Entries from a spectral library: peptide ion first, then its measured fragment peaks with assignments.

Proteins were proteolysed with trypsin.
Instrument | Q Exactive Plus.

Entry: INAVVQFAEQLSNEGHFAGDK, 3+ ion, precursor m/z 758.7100
mz 1649.762 abund 0.20 (y15)
mz 1503.668 abund 0.18
mz 1502.686 abund 0.18 (y14)
mz 1431.651 abund 0.20 (y13)
mz 1302.611 abund 0.14 (y12)
mz 1285.573 abund 0.12 (y12-NH3)
mz 1174.545 abund 0.26 (y11)
mz 1061.465 abund 0.57 (y10)
mz 988.478 abund 0.09 (y18^2)
mz 974.429 abund 0.16 (y9)
mz 968.533 abund 0.18
mz 967.527 abund 0.11
mz 938.944 abund 0.29 (y17^2)
mz 889.410 abund 0.11 (y16^2)
mz 881.392 abund 0.24
mz 880.904 abund 0.25 (y16-NH3^2)
mz 880.408 abund 0.12 (y16-H2O^2)
mz 855.447 abund 0.15
mz 825.378 abund 0.24 (y15^2)
mz 756.378 abund 0.09
mz 751.849 abund 0.10 (y14^2)
mz 731.345 abund 0.20 (y7)
mz 674.322 abund 0.10 (y6)
mz 537.264 abund 0.18 (y5)
mz 398.239 abund 0.21 (b4)
mz 390.197 abund 0.20 (y4)
mz 384.224 abund 0.09 (int NAVV)
mz 375.202 abund 0.13 (int VQF)
mz 370.245 abund 0.11 (a4)
mz 353.218 abund 0.29
mz 319.160 abund 0.16 (y3)
mz 304.113 abund 0.16
mz 299.171 abund 0.85 (b3)
mz 299.061 abund 0.12
mz 285.155 abund 0.21 (int NAV)
mz 228.134 abund 1.00 (b2)
mz 211.108 abund 0.21 (b2-NH3)
mz 200.139 abund 0.09 (a2)
mz 186.087 abund 0.09 (int NA)
mz 183.112 abund 0.13
Match confidence: confident

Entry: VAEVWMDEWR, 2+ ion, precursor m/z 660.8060
mz 1221.537 abund 0.11 (y9)
mz 1150.495 abund 0.26 (y8)
mz 1021.454 abund 0.36 (y7)
mz 994.492 abund 0.13
mz 922.386 abund 1.00 (y6)
mz 907.464 abund 0.07
mz 808.392 abund 0.21
mz 737.335 abund 0.17
mz 736.306 abund 0.45 (y5)
mz 605.266 abund 0.23 (y4)
mz 590.285 abund 0.07
mz 495.268 abund 0.05
mz 490.240 abund 0.18 (y3)
mz 486.231 abund 0.04 (int AEVW)
mz 453.184 abund 0.04 (y6-NH3^2)
mz 399.224 abund 0.09 (b4)
mz 397.210 abund 0.08
mz 371.228 abund 0.08 (a4)
mz 361.198 abund 0.20 (y2)
mz 328.186 abund 0.05
mz 300.155 abund 0.66 (b3)
mz 289.161 abund 0.08
mz 286.153 abund 0.05 (int VW)
mz 272.163 abund 0.04 (a3)
mz 229.117 abund 0.06 (int EV)
mz 215.102 abund 0.14
mz 201.123 abund 0.15 (int EV-CO)
mz 201.086 abund 0.13 (int AE)
mz 187.107 abund 0.13
mz 183.112 abund 0.08
mz 175.119 abund 0.12 (y1)
mz 171.112 abund 0.63 (b2)
mz 159.091 abund 0.13 (W immonium)
mz 147.112 abund 0.05
mz 143.118 abund 0.40 (a2)
mz 136.075 abund 0.09
mz 130.065 abund 0.04
mz 129.102 abund 0.05
mz 120.081 abund 0.10
mz 102.055 abund 0.07 (E immonium)
Match confidence: confident

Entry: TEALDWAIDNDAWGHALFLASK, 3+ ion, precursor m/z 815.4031
mz 1544.748 abund 0.23 (y14)
mz 1429.720 abund 0.08 (y13)
mz 1129.603 abund 0.18 (y10)
mz 1107.543 abund 0.07 (y20^2)
mz 1072.529 abund 0.10
mz 1015.489 abund 0.27 (b9)
mz 957.981 abund 0.33 (y17^2)
mz 943.536 abund 0.38 (y9)
mz 864.949 abund 0.38 (y16^2)
mz 829.421 abund 0.40 (y15^2)
mz 772.875 abund 0.22 (y14^2)
mz 749.452 abund 0.08 (y7)
mz 565.327 abund 0.07 (y5)
mz 491.298 abund 0.21
mz 486.236 abund 0.07 (int ALDW)
mz 444.188 abund 0.06
mz 418.264 abund 0.07 (y4)
mz 373.151 abund 0.12 (int DWA)
mz 355.069 abund 0.30
mz 305.181 abund 0.33 (y3)
mz 302.135 abund 0.92 (b3)
mz 300.154 abund 0.19 (int ALD)
mz 299.062 abund 0.06
mz 286.178 abund 0.08
mz 284.122 abund 0.06 (b3-H2O)
mz 272.171 abund 0.07
mz 239.094 abund 0.06
mz 234.145 abund 0.29 (y2)
mz 231.097 abund 1.00 (b2)
mz 203.103 abund 0.48 (a2)
mz 185.128 abund 0.08 (int AL)
mz 168.065 abund 0.07
Match confidence: confident

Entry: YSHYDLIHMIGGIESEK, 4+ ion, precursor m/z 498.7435
mz 1029.489 abund 0.07
mz 892.417 abund 0.32 (b7)
mz 779.330 abund 0.14 (b6)
mz 769.441 abund 0.24
mz 729.355 abund 0.07
mz 719.338 abund 0.12
mz 694.324 abund 0.31 (b12^2)
mz 666.330 abund 0.12
mz 665.815 abund 0.16 (b11^2)
mz 637.306 abund 0.08 (b10^2)
mz 627.863 abund 0.10
mz 580.761 abund 0.41 (b9^2)
mz 569.330 abund 0.37
mz 568.324 abund 0.22
mz 515.242 abund 1.00 (b8^2)
mz 501.243 abund 0.12
mz 492.229 abund 0.60 (y4)
mz 474.218 abund 0.57 (y4-H2O)
mz 469.255 abund 0.33
mz 456.210 abund 0.08
mz 433.706 abund 0.07
mz 409.207 abund 0.10
mz 390.195 abund 0.14
mz 388.159 abund 0.09 (b3)
mz 381.212 abund 0.14
mz 370.150 abund 0.06 (b3-H2O)
mz 363.186 abund 0.44 (y3)
mz 322.185 abund 0.09
mz 296.123 abund 0.09
mz 276.154 abund 0.10 (y2)
mz 258.144 abund 0.20 (y2-H2O)
mz 225.098 abund 0.08 (int SH)
mz 209.092 abund 0.12
mz 201.123 abund 0.08
mz 199.070 abund 0.07
mz 197.128 abund 0.11
mz 175.118 abund 0.09
mz 173.128 abund 0.17
mz 147.112 abund 0.32 (y1)
mz 143.118 abund 0.10
Match confidence: confident